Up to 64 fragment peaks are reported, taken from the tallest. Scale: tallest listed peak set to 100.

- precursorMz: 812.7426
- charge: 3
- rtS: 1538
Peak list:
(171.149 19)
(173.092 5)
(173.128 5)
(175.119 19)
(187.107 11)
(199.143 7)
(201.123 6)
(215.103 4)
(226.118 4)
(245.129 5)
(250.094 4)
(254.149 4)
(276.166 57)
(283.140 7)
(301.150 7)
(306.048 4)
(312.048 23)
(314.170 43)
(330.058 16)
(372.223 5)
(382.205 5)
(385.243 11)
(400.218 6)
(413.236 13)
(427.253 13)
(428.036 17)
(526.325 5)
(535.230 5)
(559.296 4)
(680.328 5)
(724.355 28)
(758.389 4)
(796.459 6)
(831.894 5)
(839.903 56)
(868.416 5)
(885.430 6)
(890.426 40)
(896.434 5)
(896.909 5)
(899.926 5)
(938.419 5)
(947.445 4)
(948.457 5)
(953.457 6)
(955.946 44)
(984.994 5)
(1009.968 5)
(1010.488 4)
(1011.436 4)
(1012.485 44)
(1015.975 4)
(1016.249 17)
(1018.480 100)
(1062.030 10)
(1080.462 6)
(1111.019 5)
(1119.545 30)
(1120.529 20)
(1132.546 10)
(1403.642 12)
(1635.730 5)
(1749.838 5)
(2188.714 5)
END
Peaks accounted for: 175.119 is y1 +R, 276.166 is y2 +T, 839.903 is y15 2+, 890.426 is y16 2+ +T, 955.946 is y17 2+ +M, 1012.485 is y18 2+ +L, 1062.030 is y19 2+ +V, 1119.545 is y20 2+ +D, 199.143 is b2 +VV, 314.170 is b3 +D, 413.236 is b4 +V, 526.325 is b5 +L, 1111.019 is y20-NH3 2+, 171.149 is a2, 385.243 is a4, 187.107 is int. VD-CO, 215.103 is int. VD, 226.118 is int. PAG, 427.253 is int. VDVL
Interpretation: VVDVLMTPAGETTFEGERIDTR (90%)
Modifications: none | Precursor error: +2.4 ppm | Intensity explained: 51% | Bonds covered: 8 of 21 | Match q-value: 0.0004 | Protein's organism: Caulobacter vibrioides

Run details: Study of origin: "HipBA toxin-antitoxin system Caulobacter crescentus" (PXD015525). The material is from Caulobacter vibrioides NA1000. Experimental condition: strain: NA1000; material: cells; genotype: wild type; time: exponential phase; medium: PYE; extract: SCX fraction, IMAC phosphopeptide enrichment. The enzyme used for digestion was trypsin. Spectra were acquired by HCD fragmentation; the instrument was Q Exactive.